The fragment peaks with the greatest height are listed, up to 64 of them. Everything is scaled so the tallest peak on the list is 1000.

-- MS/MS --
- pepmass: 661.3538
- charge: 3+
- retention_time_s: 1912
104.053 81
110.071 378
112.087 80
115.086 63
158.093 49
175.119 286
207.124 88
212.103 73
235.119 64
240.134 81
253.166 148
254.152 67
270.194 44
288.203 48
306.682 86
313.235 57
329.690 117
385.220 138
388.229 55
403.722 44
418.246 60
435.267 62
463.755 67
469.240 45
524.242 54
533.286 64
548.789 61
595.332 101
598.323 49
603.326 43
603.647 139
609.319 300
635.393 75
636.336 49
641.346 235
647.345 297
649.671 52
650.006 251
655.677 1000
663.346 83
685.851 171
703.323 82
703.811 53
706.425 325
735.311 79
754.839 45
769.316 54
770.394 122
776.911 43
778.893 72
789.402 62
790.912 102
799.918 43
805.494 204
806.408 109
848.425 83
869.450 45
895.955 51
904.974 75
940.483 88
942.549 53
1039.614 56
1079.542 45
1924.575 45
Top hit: LRDARPNMAAVENRVNR (firm)
Chemical formula: C80H140N32O25S | Theoretical neutral mass: 1981.0388 Da | Mass error: +0.4 ppm | Intensity explained: 47% | Backbone bonds with an ion: 8 of 16 | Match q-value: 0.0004 | Source protein: NUDIX domain-containing protein (JK351_12485, A0A8T5C3S2) | Residues: 175-191 | Protein's organism: Haloferax volcanii | Neutral mass: 1981.040 Da | Order taken from the database: L1-R2, A4-R5, P6-A10, N13-R14, V15-N16
Matched peaks: 655.677 p-NH3^3, 175.119 y1, 641.346 y5-NH3, 685.851 y12^2, 253.166 b2-NH3, 385.220 b3, 770.394 y6-NH3, 329.690 y5^2, 790.912 y14-NH3^2, 595.332 b5-NH3, 306.682 b5^2, 848.425 y15-NH3^2, 104.053 immonium M, 112.087 immonium R-NH3, 212.103 internal-PN, 533.286 y14^3, 789.402 b14-NH3^2, 548.789 b10^2, 388.229 y3, 895.955 b16-NH3^2, 598.323 b11^2, 158.093 y1-NH3, 869.450 y7-NH3, 469.240 b8-NH3^2, 1079.542 b10-NH3, 270.194 b2, 403.722 b7-NH3^2

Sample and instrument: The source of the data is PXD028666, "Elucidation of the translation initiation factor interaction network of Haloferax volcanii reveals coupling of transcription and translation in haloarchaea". The sample originates from Haloferax volcanii. Experimental condition: material: cytoplasmic extract, nickel affinity eluate; extract: His6-tag co-affinity isolation, tryptic digest. Digested with trypsin. Mass spectrometer: LTQ Orbitrap Velos. Fragmentation method: HCD.